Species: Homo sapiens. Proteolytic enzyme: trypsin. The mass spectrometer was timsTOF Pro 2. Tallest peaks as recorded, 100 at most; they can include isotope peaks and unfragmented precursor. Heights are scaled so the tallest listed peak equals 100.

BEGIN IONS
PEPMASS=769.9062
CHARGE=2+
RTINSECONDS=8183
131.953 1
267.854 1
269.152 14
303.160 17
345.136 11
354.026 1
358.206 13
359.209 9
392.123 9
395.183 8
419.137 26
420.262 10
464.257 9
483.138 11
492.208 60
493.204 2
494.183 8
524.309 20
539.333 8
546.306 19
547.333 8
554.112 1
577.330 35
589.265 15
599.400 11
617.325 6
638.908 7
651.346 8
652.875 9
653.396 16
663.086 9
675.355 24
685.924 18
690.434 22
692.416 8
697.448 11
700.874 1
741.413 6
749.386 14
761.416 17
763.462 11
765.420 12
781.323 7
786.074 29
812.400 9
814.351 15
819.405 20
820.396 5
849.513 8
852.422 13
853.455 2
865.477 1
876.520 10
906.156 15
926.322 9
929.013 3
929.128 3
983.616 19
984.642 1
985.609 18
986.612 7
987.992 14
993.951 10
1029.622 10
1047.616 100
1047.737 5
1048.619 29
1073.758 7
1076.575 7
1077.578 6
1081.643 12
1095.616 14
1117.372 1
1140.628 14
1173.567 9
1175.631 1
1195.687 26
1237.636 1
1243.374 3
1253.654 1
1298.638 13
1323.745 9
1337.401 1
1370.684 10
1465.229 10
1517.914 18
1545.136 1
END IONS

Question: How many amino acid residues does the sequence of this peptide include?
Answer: It contains 13 residues.

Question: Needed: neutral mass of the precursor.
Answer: First m/z − 1.00728, then × 2: 1537.798 Da.

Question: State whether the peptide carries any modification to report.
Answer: Yes. Present: oxidation on M11.

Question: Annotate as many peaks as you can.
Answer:
464.257 → y4
577.330 → y5 +I
690.434 → y6 +L
1047.616 → y9 +PLF
524.309 → y9(2+)
345.136 → b3 +TDQ
492.208 → b4 +F
589.265 → b5 +P
983.616 → y9-CH4SO
761.416 → precursor-NH3(2+)
1048.619 → y9+i

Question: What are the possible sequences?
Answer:
1) TDQFPLFLIIM[Oxidation]GK - 0.90

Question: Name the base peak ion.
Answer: The peak at m/z 1047.616 belongs to y9, i.e. the last 9 residues (PLFLIIMGK), charge 1+.

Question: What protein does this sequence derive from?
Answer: FAS-associated factor 1 (FAF1, Q9UNN5), residues 445 to 457.